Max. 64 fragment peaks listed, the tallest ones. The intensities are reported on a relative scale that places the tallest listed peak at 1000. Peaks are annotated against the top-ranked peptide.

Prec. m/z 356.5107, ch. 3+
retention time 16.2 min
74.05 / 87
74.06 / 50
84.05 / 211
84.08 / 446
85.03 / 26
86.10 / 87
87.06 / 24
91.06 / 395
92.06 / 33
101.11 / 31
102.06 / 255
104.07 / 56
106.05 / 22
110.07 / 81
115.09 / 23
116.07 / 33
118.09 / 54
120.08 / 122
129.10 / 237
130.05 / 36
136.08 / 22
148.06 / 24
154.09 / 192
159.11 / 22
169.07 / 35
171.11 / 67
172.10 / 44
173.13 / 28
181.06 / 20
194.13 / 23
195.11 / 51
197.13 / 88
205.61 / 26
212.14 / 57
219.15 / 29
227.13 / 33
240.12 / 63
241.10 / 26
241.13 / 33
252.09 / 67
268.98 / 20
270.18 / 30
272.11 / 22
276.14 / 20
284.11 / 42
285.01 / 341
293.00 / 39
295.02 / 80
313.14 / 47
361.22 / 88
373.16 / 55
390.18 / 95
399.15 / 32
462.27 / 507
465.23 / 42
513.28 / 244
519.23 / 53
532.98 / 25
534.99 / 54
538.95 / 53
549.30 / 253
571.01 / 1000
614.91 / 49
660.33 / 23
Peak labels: y1 (118.09), y3 (361.22), y4 (462.27), y5 (549.30), b2 (276.14), b3 (390.18), b4 (519.23), y6-H2O (660.33), b2-CH4SO (212.14), b3-NH3 (373.16), a1 (101.11), immonium T (74.06), immonium E-H2O (84.05), immonium K-NH3 (84.08), immonium N (87.06), immonium E (102.06)
Peptide: KM(+15.99)NESTRSV (confidence 0.99)
Mods: oxidation on M2
Elemental formula: C41H74N14O17S
Explained intensity: 34%
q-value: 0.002
Protein: DNA replication licensing factor MCM4 (MCM4, P33991)
Residues whose order the peaks leave open: K1-M2, R7-S8

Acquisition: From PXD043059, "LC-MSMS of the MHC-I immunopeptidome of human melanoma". The sample is from Homo sapiens. Sample conditions: extract: MHC class I immunoprecipitated peptides. Proteolytic digestion was not part of the sample preparation. Acquisition instrument: orbitrap.